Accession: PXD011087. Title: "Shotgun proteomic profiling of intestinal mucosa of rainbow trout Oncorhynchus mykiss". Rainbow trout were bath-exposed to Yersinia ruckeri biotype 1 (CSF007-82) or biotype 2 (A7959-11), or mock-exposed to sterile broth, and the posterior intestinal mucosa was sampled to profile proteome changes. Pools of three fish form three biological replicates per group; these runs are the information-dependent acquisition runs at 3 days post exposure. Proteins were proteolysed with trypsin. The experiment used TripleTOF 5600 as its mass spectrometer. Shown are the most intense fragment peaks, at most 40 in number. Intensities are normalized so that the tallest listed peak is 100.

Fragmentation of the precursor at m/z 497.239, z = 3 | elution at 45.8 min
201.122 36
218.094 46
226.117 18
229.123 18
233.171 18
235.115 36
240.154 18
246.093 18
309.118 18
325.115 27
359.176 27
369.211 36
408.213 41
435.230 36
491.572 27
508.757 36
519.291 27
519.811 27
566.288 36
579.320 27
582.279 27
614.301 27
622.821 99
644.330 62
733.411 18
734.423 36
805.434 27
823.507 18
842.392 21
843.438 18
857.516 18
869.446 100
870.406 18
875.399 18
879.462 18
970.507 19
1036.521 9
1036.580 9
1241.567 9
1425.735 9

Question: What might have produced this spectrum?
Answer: NMLDFPQHVSSSK [99%]

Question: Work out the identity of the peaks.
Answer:
218.094	a2
246.093	b2
359.176	b3
408.213	y4
435.230	y8²⁺
491.572	precursor-NH3³⁺
508.757	y9²⁺
614.301	y11-NH3²⁺
622.821	y11²⁺
644.330	y6
869.446	y8

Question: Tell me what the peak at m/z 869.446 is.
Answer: The peak at m/z 869.446 is y8: the last 8 residues (PQHVSSSK), charge 1+.

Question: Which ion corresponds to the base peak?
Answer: Assignment for m/z 869.446: y8, i.e. the last 8 residues (PQHVSSSK), charge 1+.

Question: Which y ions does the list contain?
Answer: y4, y6, y8, y9 and y11.

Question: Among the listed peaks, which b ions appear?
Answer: b2 and b3.